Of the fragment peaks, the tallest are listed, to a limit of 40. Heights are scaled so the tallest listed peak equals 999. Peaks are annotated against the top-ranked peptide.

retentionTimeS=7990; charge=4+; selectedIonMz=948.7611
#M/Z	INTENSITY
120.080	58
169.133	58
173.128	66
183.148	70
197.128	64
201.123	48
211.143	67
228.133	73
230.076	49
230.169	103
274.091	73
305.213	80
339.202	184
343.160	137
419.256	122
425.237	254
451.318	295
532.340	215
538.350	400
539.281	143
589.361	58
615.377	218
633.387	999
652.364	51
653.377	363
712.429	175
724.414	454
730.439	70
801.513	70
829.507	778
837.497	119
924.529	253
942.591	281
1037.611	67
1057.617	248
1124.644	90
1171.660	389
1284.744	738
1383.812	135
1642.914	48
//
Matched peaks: 451.32 is y1; 538.35 is y2; 653.38 is y3; 724.41 is y4; 837.50 is y5; 924.53 is y6; 1037.61 is y7; 1124.64 is y8; 419.26 is b1; 532.34 is b2; 633.39 is b3; 730.44 is b4; 829.51 is b5; 942.59 is b6; 1057.62 is b7; 1171.66 is b8; 1284.74 is b9; 1383.81 is b10; 1642.91 is b12; 615.38 is b3-H2O; 712.43 is b4-H2O; 801.51 is a5; 169.13 is internal PV-CO; 173.13 is internal SL-CO; 183.15 is internal PL-CO; 197.13 is internal PV; 201.12 is internal SL; 211.14 is internal PL; 228.13 is internal NL; 230.08 is internal DN; 339.20 is internal PLQ; 343.16 is internal LDN; 425.24 is internal PVLD; 539.28 is internal PVLDN; 652.36 is internal PVLDNL; 305.21 is intact tag
Rank 1: [+304.2071]-NLTPVLDNLVQMIQDEDSPLQSLSLADSK[+304.2071] [almost certain, 99%]
Mods: a TMTpro tag on the N-terminus and a TMTpro tag on K29
Formula: C152[13C]14H277N37[15N]4O56S
Calculated mass: 3791.0160 Da
Explained intensity: 96%
Backbone bonds with an ion: 19 of 28
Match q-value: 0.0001
Source protein: F-actin-uncapping protein LRRC16A (Carmil1, Q6EDY6)
Location: 531-559
Taxon: Mus musculus
Order not shown by the fragments: Q11-M12, I13-Q21

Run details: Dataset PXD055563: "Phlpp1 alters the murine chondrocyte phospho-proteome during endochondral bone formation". The sample material stems from Mus musculus. Digestion protease: trypsin. The experiment used Orbitrap Fusion Lumos as its mass spectrometer.